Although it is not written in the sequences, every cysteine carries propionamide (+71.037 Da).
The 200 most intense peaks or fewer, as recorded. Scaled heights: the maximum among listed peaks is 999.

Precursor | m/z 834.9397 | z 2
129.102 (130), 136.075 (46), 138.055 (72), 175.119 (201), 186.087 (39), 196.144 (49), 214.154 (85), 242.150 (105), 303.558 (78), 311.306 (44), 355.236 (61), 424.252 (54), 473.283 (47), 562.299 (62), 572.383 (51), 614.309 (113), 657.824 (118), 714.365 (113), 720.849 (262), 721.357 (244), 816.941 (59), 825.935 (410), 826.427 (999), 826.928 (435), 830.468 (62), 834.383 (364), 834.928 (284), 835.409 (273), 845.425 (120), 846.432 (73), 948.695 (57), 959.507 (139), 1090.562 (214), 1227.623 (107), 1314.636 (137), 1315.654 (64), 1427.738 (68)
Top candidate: QLLSHMEEEGVIKR
Chance of being right: 0.99
Other possibilities: -
Modifications: none; Elemental formula: C71H121N21O23S; Mass error: -1.0 ppm; Share of listed intensity explained: 61%; Cleavages seen: 8 of 13; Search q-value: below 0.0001; Source protein: Phosphoenolpyruvate carboxykinase, cytosolic [GTP] (PCK1, Q8HYZ4); Position in protein: 55-68; Species: Bos taurus; Order taken from the database: Q1-L2, G10-K13
Annotation: 175.119: y1 | 214.154: a2 | 242.150: b2 | 355.236: b3 | 424.252: b4-H2O | 562.299: b5-NH3 | 572.383: y5 | 614.309: y10²⁺ | 657.824: y11²⁺ | 714.365: y12²⁺ | 825.935: p-H2O²⁺ | 826.427: p-NH3²⁺ | 826.928: p-NH3²⁺ iso1 | 830.468: y7 | 959.507: y8 | 1090.562: y9 | 1227.623: y10 | 1314.636: y11 | 1427.738: y12

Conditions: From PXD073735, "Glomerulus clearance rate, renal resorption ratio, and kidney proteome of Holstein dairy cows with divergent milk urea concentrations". Species: Bos taurus. The enzyme used for digestion was trypsin. Source instrument: Q Exactive HF.